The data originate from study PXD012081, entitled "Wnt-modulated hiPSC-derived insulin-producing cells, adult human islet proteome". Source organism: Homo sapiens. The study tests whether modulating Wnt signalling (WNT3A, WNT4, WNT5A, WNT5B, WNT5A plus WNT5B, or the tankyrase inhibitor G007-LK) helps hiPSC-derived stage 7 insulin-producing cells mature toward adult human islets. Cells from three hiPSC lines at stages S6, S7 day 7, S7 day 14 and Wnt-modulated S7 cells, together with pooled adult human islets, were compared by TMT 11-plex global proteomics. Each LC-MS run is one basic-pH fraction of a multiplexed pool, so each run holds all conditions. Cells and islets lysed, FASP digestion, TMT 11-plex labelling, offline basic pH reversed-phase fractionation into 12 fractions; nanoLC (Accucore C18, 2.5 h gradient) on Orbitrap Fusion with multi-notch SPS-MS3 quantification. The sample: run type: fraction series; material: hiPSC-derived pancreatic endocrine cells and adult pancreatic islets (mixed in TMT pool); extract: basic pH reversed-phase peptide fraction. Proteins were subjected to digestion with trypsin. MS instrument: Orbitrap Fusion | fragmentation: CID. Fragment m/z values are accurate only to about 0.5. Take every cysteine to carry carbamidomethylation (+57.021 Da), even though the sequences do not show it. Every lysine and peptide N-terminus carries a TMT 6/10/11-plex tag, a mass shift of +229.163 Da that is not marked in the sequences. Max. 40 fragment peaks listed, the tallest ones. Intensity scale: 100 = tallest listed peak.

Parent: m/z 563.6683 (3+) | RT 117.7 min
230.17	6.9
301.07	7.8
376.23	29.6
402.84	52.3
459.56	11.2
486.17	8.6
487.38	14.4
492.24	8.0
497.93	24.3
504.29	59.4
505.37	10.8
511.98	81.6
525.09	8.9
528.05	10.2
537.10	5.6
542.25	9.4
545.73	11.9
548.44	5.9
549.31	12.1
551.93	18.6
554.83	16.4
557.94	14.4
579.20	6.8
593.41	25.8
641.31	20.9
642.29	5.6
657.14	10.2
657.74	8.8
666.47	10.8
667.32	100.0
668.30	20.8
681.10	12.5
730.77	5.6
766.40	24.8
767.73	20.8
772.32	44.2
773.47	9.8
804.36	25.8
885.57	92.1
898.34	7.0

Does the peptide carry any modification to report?
No modifications to list.

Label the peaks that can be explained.
y1 (376.23), y2 (504.29), y3 (667.32), y4 (804.36), y4 2+ (402.84), y5 2+ (459.56), y6 2+ (525.09), y9 2+ (681.10), b4 (641.31), b5 (772.32), b6 (885.57), b7 2+ (511.98), b8 2+ (593.41), b9 2+ (657.74), y2-H2O (486.17), a3 (542.25), precursor-H2O 3+ (557.94), y2 isotope (505.37), b4 isotope (642.29), y3 isotope (668.30), b5 isotope (773.47)

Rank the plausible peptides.
VLQAMLHYQK
Estimated confidence: firm, 99%

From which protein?
Disheveled-associated activator of morphogenesis 1 (DAAM1, Q9Y4D1), residues 240 to 249.

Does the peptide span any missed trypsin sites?
No.